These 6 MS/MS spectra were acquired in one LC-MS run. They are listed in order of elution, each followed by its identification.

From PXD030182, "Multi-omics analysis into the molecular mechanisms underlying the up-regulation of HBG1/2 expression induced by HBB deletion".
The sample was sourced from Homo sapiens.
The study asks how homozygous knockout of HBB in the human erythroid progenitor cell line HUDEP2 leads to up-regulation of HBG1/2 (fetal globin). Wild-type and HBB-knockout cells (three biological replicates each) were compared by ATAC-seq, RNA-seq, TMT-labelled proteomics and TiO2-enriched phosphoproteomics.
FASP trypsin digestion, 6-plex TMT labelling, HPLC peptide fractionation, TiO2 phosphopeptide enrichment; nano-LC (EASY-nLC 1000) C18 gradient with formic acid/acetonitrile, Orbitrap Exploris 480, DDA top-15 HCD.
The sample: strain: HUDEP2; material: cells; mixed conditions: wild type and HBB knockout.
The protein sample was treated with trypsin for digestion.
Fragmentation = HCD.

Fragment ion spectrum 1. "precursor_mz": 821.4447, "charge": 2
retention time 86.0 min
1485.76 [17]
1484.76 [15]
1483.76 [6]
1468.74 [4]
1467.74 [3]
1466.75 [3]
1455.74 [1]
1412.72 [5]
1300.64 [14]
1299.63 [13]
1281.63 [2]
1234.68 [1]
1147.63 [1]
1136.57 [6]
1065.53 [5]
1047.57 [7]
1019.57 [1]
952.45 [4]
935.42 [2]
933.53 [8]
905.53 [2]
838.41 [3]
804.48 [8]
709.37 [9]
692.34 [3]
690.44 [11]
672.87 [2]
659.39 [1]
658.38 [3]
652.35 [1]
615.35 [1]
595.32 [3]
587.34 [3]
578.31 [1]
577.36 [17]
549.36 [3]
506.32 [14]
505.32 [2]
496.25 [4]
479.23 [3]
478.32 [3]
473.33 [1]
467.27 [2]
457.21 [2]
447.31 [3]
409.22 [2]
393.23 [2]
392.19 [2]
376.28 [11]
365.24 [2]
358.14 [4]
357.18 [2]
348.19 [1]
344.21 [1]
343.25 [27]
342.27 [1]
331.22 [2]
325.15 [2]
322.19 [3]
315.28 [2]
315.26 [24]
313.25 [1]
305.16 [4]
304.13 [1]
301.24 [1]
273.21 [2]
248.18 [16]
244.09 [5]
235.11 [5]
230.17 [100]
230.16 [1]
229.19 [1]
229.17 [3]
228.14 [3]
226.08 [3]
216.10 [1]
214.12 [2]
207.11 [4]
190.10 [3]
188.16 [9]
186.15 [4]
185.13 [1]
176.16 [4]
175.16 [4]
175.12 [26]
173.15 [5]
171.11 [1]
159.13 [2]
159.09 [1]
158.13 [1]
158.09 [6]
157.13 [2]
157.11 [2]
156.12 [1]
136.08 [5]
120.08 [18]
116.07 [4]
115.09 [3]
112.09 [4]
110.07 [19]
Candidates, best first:
1. (+229.16)-IYALNENVSSFR (99%)
PTMs: a TMT 6/10/11-plex tag on the N-terminus
Calculated mass: 1640.8725 Da
Precursor error: +1.4 ppm
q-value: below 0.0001
Protein match: UV radiation resistance-associated gene protein (UVRAG, Q9P2Y5)
Species: Homo sapiens
Ions assigned: 230.17 [tag ion]; 343.25 [b1]; 175.12 [y1]; 315.26 [a1]; 120.08 [Imm-F]; 577.36 [b3]; 506.32 [b2]; 1300.64 [y11 iso1]; 1299.63 [y11]; 690.44 [b4]; 709.37 [y6]; 933.53 [b6]; 804.48 [b5]; 1047.57 [b7]; 1136.57 [y10]; 158.09 [y1-NH3]; 244.09 [internal NE]; 235.11 [internal YA]; 1065.53 [y9]; 136.08 [Imm-Y]; 496.25 [y4]; 305.16 [y2-NH3]; 207.11 [internal YA-CO]; 112.09 [Imm-R-NH3]; 952.45 [y8]; 358.14 [internal NEN]; 478.32 [a2]; 595.32 [y5]; 479.23 [y4-NH3]; 226.08 [internal NE-H2O]; 549.36 [a3]; 692.34 [y6-NH3]; 322.19 [y2]; 228.14 [internal LN]; 838.41 [y7]; 409.22 [y3]; 157.13 [internal AL-CO]; 935.42 [y8-NH3]; 905.53 [a6]; 457.21 [internal NENV]; 214.12 [internal NV]; 392.19 [y3-NH3]; 1281.63 [y11-H2O]; 157.11 [y1-H2O]; 357.18 [internal LNE]; 216.10 [internal NE-CO]; 1019.57 [a7]; 185.13 [internal AL]; 348.19 [internal YAL]

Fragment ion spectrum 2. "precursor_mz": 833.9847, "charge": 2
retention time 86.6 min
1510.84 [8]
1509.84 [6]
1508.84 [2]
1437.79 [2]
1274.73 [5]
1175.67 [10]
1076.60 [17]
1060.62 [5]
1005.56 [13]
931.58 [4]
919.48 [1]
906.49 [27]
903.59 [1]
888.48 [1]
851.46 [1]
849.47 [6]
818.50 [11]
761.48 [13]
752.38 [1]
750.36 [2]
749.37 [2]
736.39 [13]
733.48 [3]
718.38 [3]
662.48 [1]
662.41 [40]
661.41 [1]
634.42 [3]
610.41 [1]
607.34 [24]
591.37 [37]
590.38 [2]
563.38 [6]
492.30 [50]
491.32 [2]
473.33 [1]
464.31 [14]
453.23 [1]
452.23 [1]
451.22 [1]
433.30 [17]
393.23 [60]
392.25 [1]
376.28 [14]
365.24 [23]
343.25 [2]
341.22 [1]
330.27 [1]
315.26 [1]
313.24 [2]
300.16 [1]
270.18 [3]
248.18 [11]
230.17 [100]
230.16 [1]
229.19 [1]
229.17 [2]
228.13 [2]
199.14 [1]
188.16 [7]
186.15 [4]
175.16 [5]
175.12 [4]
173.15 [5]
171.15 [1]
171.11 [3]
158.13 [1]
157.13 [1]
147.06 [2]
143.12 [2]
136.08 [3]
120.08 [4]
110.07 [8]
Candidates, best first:
1. [+229.1629]-YVVAVGLEC[+71.0371]GK[+229.1629] (90%)
Protein match: Elongator complex protein 2 (ELP2, Q6IA86)
Species: Homo sapiens
Ions assigned: 230.17 [tag ion]; 393.23 [b1]; 492.30 [b2]; 662.41 [b4]; 591.37 [b3]; 906.49 [y6]; 607.34 [y3]; 365.24 [a1]; 1076.60 [y8]; 433.30 [y2]; 464.31 [a2]; 376.28 [y1]; 761.48 [b5]; 1005.56 [y7]; 736.39 [y4]; 818.50 [b6]; 1175.67 [y9]; 849.47 [y5]; 563.38 [a3]; 1060.62 [b8]; 1274.73 [y10]; 931.58 [b7]; 270.18 [internal VVA]; 171.11 [internal VA]; 634.42 [a4]; 136.08 [Imm-Y]; 733.48 [a5]; 718.38 [y4-H2O]; 143.12 [internal VA-CO]; 228.13 [internal AVG]; 888.48 [y6-H2O]; 903.59 [a7]; 199.14 [internal VV]; 341.22 [internal AVGL]; 171.15 [internal VV-CO]; 300.16 [internal GLE]

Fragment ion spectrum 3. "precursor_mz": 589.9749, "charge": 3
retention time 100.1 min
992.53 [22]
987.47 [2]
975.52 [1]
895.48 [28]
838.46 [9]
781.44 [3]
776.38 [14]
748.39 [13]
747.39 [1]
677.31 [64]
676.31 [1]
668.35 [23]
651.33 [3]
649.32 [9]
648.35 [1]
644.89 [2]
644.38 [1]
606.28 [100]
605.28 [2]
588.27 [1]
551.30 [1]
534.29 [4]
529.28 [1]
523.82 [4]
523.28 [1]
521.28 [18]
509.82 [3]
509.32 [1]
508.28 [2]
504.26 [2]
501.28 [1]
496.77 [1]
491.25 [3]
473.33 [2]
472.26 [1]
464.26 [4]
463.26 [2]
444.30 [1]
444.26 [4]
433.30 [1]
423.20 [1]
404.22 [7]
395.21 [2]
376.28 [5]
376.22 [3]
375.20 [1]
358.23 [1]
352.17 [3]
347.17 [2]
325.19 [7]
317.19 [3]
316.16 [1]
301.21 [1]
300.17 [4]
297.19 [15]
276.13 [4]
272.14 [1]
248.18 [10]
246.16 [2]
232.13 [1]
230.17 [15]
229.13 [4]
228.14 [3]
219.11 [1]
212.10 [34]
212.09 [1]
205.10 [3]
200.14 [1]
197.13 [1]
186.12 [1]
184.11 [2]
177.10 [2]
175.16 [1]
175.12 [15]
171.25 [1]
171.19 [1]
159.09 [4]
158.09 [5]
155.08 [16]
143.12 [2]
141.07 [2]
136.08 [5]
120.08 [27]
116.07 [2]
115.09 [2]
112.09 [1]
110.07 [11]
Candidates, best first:
1. [+229.1629]-C[+71.0371]SDAVPGGLFGFAAR (90%)
Protein match: Gem-associated protein 5 (GEMIN5, Q8TEQ6)
Species: Homo sapiens
Ions assigned: 606.28 [b3]; 677.31 [b4]; 212.10 [internal PGG]; 895.48 [y9]; 120.08 [Imm-F]; 668.35 [y6]; 992.53 [y10]; 521.28 [y5]; 155.08 [internal PG]; 175.12 [y1]; 230.17 [tag ion]; 776.38 [b5]; 748.39 [a5]; 838.46 [y8]; 649.32 [a4]; 325.19 [internal AVPG]; 404.22 [b1]; 158.09 [y1-NH3]; 276.13 [internal GFA]; 229.13 [y2-NH3]; 300.17 [y3-NH3]; 464.26 [y4]; 491.25 [b2]; 376.22 [a1]; 317.19 [y3]; 651.33 [y6-NH3]; 205.10 [internal FG]; 352.17 [internal FGF]; 781.44 [y7]; 228.14 [internal GGL]; 246.16 [y2]; 504.26 [y5-NH3]; 987.47 [b8]; 177.10 [internal FG-CO]; 347.17 [internal GFAA]; 463.26 [a2]; 588.27 [b3-H2O]; 219.11 [internal FA]; 529.28 [internal PGGLFG]; 472.26 [internal PGGLF]; 496.77 [y10 2+]; 423.20 [internal FGFA]; 197.13 [internal VP]; 375.20 [internal GGLF]; 112.09 [Imm-R-NH3]

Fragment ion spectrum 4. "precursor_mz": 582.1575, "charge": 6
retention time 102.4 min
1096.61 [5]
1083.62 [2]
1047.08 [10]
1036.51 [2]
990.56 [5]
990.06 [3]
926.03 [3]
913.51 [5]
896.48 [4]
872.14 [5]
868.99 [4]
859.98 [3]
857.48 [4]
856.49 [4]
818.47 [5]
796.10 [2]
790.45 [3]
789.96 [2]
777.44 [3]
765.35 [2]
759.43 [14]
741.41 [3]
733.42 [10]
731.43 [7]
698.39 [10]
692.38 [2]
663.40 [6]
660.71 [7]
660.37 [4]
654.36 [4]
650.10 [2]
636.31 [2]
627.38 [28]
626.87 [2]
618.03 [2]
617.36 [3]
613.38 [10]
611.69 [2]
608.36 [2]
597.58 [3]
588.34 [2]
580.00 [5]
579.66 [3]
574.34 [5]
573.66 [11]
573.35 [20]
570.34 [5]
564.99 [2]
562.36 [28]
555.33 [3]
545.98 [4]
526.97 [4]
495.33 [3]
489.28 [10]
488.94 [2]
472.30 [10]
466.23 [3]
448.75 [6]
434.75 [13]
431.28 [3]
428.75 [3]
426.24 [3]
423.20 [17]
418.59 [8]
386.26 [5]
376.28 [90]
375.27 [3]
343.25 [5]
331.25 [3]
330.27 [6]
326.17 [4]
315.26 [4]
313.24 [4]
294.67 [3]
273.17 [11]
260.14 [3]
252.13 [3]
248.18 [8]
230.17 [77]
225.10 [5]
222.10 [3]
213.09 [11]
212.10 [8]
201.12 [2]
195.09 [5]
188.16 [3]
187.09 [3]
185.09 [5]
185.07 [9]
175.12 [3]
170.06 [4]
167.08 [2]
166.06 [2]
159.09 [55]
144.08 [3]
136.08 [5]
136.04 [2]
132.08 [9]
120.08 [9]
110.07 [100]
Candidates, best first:
1. (+229.16)-IETWHK(+229.16)PDLGTLENVHGLDPNTWK(+229.16) (99%)
PTMs: a TMT 6/10/11-plex tag on the N-terminus, a TMT 6/10/11-plex tag on K6 and a TMT 6/10/11-plex tag on K24
Calculated mass: 3486.8868 Da
Precursor error: +4.2 ppm
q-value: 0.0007
Protein match: Phosphatidylinositol transfer protein beta isoform (PITPNB, P48739)
Species: Homo sapiens
Ions assigned: 110.07 [Imm-H]; 376.28 [y1]; 230.17 [tag ion]; 159.09 [Imm-W]; 562.36 [y2]; 627.38 [b6 2+]; 573.35 [b3]; 423.20 [internal HGLD]; 759.43 [b4]; 213.09 [internal PD]; 273.17 [y2-NH3 2+]; 698.39 [y10 2+]; 733.42 [b8 2+]; 472.30 [b2]; 1047.08 [b14 2+]; 489.28 [b8 3+]; 418.59 [b6 3+]; 212.10 [internal PN]; 731.43 [a4]; 660.71 [b13 3+ iso1]; 663.40 [y3]; 448.75 [b5 2+]; 195.09 [internal HG]; 185.09 [internal PD-CO]; 343.25 [b1]; 990.56 [b13 2+ iso1]; 818.47 [b10 2+]; 580.00 [b11 3+ iso1]; 872.14 [b19 3+]; 1096.61 [b15 2+]; 868.99 [b11 2+]; 326.17 [internal PDL]; 660.37 [b13 3+]; 315.26 [a1]; 545.98 [b10 3+]; 896.48 [b5]; 856.49 [y5-H2O]; 857.48 [y5-NH3]; 526.97 [b9 3+]; 990.06 [b13 2+]; 790.45 [b9 2+ iso1]; 428.75 [y5-H2O 2+]; 859.98 [b11-H2O 2+]; 579.66 [b11 3+]; 741.41 [b4-H2O]; 495.33 [internal HK(+229.16)]; 777.44 [y4]; 555.33 [b3-H2O]; 617.36 [b12 3+]; 796.10 [b17 3+]; 789.96 [b9 2+]

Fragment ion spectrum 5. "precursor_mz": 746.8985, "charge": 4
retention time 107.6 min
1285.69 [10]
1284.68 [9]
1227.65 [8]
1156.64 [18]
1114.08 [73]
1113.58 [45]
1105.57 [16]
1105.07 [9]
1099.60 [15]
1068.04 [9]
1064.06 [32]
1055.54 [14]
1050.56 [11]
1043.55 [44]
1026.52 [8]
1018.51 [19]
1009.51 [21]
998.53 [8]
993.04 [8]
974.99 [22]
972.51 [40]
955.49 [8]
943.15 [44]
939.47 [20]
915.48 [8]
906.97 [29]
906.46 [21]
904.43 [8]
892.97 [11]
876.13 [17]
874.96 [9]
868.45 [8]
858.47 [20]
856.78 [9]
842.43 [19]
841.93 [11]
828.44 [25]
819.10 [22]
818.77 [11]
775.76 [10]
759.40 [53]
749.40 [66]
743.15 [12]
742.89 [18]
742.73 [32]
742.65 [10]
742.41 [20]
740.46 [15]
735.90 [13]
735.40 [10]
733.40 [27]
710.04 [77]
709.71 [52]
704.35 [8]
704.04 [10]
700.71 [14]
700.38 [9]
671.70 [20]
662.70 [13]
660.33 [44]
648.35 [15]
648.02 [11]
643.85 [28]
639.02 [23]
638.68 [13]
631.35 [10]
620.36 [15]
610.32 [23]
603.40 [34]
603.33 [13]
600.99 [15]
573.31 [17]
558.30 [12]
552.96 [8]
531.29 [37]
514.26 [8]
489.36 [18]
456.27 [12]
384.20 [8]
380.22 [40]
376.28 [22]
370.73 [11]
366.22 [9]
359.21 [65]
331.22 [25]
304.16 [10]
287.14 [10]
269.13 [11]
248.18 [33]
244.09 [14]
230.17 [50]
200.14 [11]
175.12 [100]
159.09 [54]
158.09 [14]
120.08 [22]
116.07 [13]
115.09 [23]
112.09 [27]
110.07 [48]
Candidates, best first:
1. (+229.16)-EPFRPGSFRPNWQLANVVENIER (99%)
PTMs: a TMT 6/10/11-plex tag on the N-terminus
Calculated mass: 2983.5620 Da
Precursor error: +1.0 ppm
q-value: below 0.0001
Protein match: Tripartite motif-containing protein 10 (TRIM10, Q9UDY6)
Species: Homo sapiens
Ions assigned: 175.12 [y1]; 710.04 [b16 3+ iso1]; 749.40 [b11-NH3 2+]; 359.21 [b1]; 159.09 [Imm-W]; 759.40 [y6]; 709.71 [b16 3+]; 230.17 [tag ion]; 660.33 [y5]; 1043.55 [y9]; 972.51 [y8]; 380.22 [b4 2+]; 531.29 [y4]; 1064.06 [b16 2+]; 742.73 [b17 3+]; 906.97 [b13-NH3 2+ iso1]; 643.85 [b9-NH3 2+]; 112.09 [Imm-R-NH3]; 331.22 [a1]; 610.32 [b13 3+]; 819.10 [b19 3+ iso1]; 120.08 [Imm-F]; 906.46 [b13-NH3 2+]; 858.47 [y7]; 671.70 [b15 3+]; 842.43 [b12-NH3 2+]; 742.89 [parent-NH3 4+ iso1]; 1156.64 [y10]; 876.13 [y22 3+]; 648.35 [b14 3+ iso1]; 158.09 [y1-NH3]; 244.09 [internal EN]; 1055.54 [b16-NH3 2+]; 603.33 [b3]; 456.27 [b2]; 743.15 [parent-NH3 4+ iso2]; 648.02 [b14 3+]; 818.77 [b19 3+]; 304.16 [y2]; 287.14 [y2-NH3]; 1285.69 [y11 iso1]; 775.76 [b18 3+]; 742.65 [parent-NH3 4+]; 856.78 [b20 3+]; 1284.68 [y11]; 998.53 [b15-NH3 2+]; 1026.52 [y9-NH3]; 514.26 [y4-NH3]; 1227.65 [b19 2+]; 955.49 [y8-NH3]

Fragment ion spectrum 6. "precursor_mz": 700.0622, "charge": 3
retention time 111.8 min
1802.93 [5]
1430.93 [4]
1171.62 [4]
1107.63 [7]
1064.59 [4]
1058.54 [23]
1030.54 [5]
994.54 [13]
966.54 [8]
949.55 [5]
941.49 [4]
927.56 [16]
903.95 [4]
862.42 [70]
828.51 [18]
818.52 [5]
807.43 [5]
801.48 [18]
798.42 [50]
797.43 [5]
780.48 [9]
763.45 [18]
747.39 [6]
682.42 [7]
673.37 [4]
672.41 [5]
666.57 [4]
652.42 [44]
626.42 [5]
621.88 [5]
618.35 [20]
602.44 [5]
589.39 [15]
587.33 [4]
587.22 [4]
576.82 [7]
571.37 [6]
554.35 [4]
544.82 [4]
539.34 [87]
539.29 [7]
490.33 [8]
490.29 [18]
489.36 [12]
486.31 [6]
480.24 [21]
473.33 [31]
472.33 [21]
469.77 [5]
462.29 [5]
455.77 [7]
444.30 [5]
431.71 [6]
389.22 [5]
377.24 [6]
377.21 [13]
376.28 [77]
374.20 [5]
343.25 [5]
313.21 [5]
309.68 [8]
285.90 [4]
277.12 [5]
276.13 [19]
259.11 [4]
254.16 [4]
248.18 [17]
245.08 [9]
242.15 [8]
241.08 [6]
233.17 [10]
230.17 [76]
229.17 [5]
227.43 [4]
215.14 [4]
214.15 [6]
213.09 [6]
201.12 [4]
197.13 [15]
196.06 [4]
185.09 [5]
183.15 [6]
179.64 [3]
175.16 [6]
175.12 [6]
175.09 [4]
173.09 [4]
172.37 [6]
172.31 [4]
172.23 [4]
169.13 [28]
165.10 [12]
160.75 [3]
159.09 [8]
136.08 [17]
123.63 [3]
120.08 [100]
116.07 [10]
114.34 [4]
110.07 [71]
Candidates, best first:
1. (+229.16)-M(+15.99)LQEDPVLFQLYK(+229.16) (99%)
PTMs: a TMT 6/10/11-plex tag on the N-terminus, oxidation on M1 and a TMT 6/10/11-plex tag on K13
Calculated mass: 2097.1586 Da
Precursor error: +2.9 ppm
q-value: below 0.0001
Protein match: General transcription factor IIH subunit 1 (GTF2H1, P32780)
Species: Homo sapiens
Ions assigned: 120.08 [Imm-F]; 539.34 [y2]; 376.28 [y1]; 230.17 [tag ion]; 862.42 [b5]; 798.42 [b5-CH4SO]; 652.42 [y3]; 169.13 [internal PV-CO]; 1058.54 [b7]; 618.35 [b3]; 276.13 [internal FQ]; 490.29 [b2]; 763.45 [y4-NH3]; 136.08 [Imm-Y]; 197.13 [internal PV]; 377.21 [b1]; 994.54 [b7-CH4SO]; 780.48 [y4]; 245.08 [internal ED]; 242.15 [internal LQ]; 455.77 [y5-NH3 2+]; 1107.63 [b8-CH4SO]; 213.09 [internal DP]; 214.15 [internal LQ-CO]; 747.39 [b4]; 1030.54 [a7]; 185.09 [internal DP-CO]; 389.22 [internal LFQ]; 462.29 [a2]; 1171.62 [b8]; 554.35 [b3-CH4SO]